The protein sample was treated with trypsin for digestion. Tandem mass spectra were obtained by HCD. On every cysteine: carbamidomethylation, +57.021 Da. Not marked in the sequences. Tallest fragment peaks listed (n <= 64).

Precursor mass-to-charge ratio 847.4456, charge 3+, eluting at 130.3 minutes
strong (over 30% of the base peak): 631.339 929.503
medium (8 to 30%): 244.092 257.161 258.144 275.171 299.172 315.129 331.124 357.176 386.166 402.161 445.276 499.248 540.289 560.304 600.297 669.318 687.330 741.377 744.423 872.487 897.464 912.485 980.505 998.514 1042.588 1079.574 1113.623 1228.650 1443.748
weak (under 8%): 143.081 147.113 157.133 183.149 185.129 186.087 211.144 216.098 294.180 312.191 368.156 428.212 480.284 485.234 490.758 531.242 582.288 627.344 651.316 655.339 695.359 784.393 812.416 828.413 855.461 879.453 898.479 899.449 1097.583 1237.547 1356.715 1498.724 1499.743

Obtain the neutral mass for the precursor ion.
2539.315 Da, i.e. (m/z − 1.00728) × 3.

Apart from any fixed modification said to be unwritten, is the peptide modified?
No reportable modification.

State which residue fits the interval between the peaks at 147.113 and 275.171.
Between the peaks lies a gap of 128.058, matching glutamine (Q), for which the residue mass is 128.059.

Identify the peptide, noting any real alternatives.
AAAGDLTSPITVSGADAIGQLADGIQK [very strong]

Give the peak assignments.
147.113 [y1 +K] | 275.171 [y2 +Q] | 445.276 [y4 +GI] | 560.304 [y5 +D] | 631.339 [y6 +A] | 744.423 [y7 +L] | 872.487 [y8 +Q] | 929.503 [y9 +G] | 1042.588 [y10 +I] | 1113.623 [y11 +A] | 1228.650 [y12 +D] | 1356.715 [y14 +GA] | 1443.748 [y15 +S] | 143.081 [b2 +AA] | 386.166 [b5 +AGD] | 499.248 [b6 +L] | 600.297 [b7 +T] | 687.330 [b8 +S] | 897.464 [b10 +PI] | 998.514 [b11 +T] | 1097.583 [b12 +V] | 1498.724 [b17] | 257.161 [y2-18] | 258.144 [y2-17] | 855.461 [y8-17] | 912.485 [y9-17] | 368.156 [b5-18] | 582.288 [b7-18] | 669.318 [b8-18] | 879.453 [b10-18] | 980.505 [b11-18] | 1079.574 [b12-18] | 157.133 [internal AI-28] | 183.149 [internal PI-28] | 185.129 [internal AI] | 186.087 [internal GQ] | 211.144 [internal PI] | 216.098 [internal SGA] | 244.092 [internal AGD] | 294.180 [internal PIT-18] | 299.172 [internal IGQ] | 312.191 [internal PIT] | 315.129 [internal AAGD] | 331.124 [internal SGAD] | 357.176 [internal AGDL] | 428.212 [internal QLAD]